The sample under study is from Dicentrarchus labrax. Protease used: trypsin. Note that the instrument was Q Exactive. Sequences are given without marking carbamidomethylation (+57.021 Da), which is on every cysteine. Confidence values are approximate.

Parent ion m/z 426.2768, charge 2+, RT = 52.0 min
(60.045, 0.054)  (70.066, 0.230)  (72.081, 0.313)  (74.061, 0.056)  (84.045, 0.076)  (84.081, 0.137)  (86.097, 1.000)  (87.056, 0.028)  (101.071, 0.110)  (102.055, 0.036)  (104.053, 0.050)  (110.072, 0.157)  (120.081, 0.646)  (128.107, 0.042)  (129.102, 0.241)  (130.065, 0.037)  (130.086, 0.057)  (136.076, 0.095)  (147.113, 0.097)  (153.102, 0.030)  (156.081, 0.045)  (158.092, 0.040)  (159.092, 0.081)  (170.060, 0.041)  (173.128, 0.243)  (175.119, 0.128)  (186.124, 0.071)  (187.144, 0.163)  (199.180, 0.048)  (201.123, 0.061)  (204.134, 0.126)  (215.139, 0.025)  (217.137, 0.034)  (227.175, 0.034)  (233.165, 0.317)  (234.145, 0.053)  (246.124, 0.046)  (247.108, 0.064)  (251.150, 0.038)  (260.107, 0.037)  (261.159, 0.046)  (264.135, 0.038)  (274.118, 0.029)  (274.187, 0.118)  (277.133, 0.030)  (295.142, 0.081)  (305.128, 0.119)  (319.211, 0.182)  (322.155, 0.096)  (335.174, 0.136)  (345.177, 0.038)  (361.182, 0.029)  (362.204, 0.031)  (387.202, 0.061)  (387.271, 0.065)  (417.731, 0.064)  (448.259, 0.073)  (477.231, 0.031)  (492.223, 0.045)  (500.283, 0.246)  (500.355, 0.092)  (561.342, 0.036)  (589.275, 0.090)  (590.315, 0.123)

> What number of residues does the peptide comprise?
Length: 7 residues.

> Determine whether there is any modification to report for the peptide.
None to report.

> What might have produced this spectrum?
HITLIVR, 95%

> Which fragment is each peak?
72.081 -> imm V; 74.061 -> imm T; 86.097 -> imm L/I; 110.072 -> imm H; 158.092 -> y1-17; 175.119 -> y1; 251.150 -> b2; 274.187 -> y2; 387.271 -> y3; 500.355 -> y4

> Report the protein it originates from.
ubiquitinyl hydrolase 1 (usp9, A0A8C4EQJ1), residues 900 to 906; number of other genes with the same peptide: 2.

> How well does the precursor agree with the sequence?
m/z calculated: 426.2767. Resulting error: +0.2 ppm.

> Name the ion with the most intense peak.
The ion imm L/I accounts for m/z 86.097: the immonium ion of leucine or isoleucine.